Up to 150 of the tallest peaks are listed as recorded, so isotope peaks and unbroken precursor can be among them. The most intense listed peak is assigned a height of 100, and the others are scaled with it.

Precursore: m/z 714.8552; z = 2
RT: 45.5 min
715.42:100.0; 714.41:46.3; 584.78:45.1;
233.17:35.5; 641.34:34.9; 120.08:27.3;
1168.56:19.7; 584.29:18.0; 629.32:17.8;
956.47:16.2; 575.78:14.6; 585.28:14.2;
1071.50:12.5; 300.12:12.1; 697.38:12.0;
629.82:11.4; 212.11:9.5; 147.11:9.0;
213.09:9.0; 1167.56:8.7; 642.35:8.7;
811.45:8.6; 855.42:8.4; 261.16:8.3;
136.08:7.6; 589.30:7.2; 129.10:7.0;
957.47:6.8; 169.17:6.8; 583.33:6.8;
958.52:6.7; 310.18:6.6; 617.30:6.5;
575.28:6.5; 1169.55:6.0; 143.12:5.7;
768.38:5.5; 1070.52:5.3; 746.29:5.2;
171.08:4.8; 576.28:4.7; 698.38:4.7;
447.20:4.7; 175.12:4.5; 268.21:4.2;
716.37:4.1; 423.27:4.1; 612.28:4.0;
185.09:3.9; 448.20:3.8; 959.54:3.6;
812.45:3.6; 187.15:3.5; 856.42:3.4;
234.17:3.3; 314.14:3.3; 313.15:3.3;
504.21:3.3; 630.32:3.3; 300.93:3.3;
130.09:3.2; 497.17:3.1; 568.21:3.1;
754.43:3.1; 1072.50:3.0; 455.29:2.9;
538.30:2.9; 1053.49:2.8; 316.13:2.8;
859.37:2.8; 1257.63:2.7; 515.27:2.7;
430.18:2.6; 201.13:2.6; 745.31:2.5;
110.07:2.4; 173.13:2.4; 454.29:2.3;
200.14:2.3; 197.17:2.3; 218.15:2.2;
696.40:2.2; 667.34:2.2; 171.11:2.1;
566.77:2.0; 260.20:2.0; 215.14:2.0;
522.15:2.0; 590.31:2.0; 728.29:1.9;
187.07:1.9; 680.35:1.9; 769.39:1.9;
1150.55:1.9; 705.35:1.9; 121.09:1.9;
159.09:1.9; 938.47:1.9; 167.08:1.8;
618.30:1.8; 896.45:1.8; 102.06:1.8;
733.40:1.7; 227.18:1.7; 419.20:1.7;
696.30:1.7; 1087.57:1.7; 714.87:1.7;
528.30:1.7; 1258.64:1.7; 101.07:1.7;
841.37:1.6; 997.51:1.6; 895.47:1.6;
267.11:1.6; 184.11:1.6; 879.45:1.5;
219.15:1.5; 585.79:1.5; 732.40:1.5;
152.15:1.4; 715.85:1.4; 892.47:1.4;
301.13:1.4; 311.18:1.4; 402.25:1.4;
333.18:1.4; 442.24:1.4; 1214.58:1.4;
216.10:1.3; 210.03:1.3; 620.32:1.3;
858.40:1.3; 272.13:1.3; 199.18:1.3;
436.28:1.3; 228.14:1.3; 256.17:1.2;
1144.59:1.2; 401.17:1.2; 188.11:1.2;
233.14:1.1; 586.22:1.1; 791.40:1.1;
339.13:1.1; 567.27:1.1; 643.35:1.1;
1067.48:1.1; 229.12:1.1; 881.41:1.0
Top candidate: FLPN(deam)TSTEDIYK (very high)
Mods: deamidation on N4 | Formula: C65H97N13O23 | Theoretical neutral mass: 1427.6820 Da | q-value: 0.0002 | Protein match: Large ribosomal subunit protein uL22 (rplV, A0AB35G097) | Taxon: Leuconostoc gelidum | Order not shown by the fragments: F1-L2
Fragment ions: y1 at 147.11; y2 at 310.18; y3 at 423.27; y4 at 538.30; y5 at 667.34; y6 at 768.38; y7 at 855.42; y8 at 956.47; y9 at 1071.50; y10 at 1168.56; y10^2 at 584.78; b2 at 261.16; y1-H2O at 129.10; y1-NH3 at 130.09; y8-H2O at 938.47; y9-H2O at 1053.49; y10-H2O at 1150.55; y10-H2O^2 at 575.78; a2 at 233.17; int. PN(deam)-CO at 185.09; int. DI-CO at 201.13; int. PN(deam) at 213.09; int. DI at 229.12; int. PN(deam)T at 314.14; int. PN(deam)TS at 401.17; E immonium at 102.06; F immonium at 120.08; Y immonium at 136.08; F immonium 13C at 121.09; a2 13C at 234.17; y2 13C at 311.18; y10-H2O^2 13C at 576.28; y10^2 13C at 585.28; y10^2 13C2 at 585.79; y6 13C at 769.39; y7 13C at 856.42; y8 13C at 957.47; y9 13C at 1072.50; y10 13C at 1169.55

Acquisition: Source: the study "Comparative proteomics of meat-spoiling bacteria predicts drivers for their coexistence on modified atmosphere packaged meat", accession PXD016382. Recorded for this sample: material: bacterial cells; medium: meat simulation medium; time: exponential growth phase. Digest: trypsin. Note that the data were acquired on Q Exactive HF-X with HCD fragmentation.